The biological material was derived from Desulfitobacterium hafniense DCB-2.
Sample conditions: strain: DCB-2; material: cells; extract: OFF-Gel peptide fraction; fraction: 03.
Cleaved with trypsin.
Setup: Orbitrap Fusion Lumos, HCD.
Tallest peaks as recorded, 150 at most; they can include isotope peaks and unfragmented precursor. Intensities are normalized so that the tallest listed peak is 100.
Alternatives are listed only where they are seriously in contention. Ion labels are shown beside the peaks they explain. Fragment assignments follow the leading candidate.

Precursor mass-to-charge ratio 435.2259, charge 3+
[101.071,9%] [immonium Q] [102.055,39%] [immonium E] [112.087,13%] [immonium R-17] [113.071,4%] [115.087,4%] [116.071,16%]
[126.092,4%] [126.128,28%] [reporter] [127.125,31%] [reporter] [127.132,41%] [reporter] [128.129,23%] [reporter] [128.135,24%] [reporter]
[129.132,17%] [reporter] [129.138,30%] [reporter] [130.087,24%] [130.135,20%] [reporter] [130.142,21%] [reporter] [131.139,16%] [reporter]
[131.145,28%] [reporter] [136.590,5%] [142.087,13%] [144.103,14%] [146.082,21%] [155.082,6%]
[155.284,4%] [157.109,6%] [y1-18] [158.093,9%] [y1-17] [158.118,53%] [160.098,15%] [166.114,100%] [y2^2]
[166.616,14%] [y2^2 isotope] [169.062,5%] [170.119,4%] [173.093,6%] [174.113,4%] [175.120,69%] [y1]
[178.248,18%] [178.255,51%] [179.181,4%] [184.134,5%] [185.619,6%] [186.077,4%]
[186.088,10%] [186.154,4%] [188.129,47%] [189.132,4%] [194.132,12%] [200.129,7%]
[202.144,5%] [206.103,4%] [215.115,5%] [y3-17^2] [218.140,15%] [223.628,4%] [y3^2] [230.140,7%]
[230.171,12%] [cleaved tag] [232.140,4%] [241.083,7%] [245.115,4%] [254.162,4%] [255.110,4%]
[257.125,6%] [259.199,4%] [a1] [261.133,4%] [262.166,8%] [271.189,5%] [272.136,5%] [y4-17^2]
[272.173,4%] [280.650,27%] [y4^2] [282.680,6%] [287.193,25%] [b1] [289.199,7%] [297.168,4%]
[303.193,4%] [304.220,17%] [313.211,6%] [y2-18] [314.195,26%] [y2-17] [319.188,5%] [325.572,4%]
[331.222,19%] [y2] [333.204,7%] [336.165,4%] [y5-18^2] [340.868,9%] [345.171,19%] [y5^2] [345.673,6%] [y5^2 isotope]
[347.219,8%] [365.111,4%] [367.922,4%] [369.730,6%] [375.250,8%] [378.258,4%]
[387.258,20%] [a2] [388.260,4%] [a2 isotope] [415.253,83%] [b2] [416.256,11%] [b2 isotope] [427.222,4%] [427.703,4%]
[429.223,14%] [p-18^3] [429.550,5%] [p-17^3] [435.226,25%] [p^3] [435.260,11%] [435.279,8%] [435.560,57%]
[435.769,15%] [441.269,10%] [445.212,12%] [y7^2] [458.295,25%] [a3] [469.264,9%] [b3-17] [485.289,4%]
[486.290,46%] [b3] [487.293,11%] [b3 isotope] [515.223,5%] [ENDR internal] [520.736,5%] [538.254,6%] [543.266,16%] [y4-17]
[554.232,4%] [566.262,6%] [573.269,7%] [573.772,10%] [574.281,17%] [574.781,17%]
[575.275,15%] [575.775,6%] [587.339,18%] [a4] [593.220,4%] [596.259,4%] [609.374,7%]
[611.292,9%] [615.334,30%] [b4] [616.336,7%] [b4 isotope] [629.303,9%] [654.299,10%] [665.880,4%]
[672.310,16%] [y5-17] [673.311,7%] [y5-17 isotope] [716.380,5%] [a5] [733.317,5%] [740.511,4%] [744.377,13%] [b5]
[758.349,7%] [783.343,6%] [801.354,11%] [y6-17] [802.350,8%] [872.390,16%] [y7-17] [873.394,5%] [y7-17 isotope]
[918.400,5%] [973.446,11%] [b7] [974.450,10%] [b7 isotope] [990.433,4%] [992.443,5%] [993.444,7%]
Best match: [TMT6plex]-GQAEENDRR
Confidence: 99%
Formula: C48[13C]4H87N18[15N]O20 | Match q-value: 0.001 | Protein: Cob(I)alamin adenosyltransferase (Dhaf_3008, B8FYV8) | Position in protein: 76-84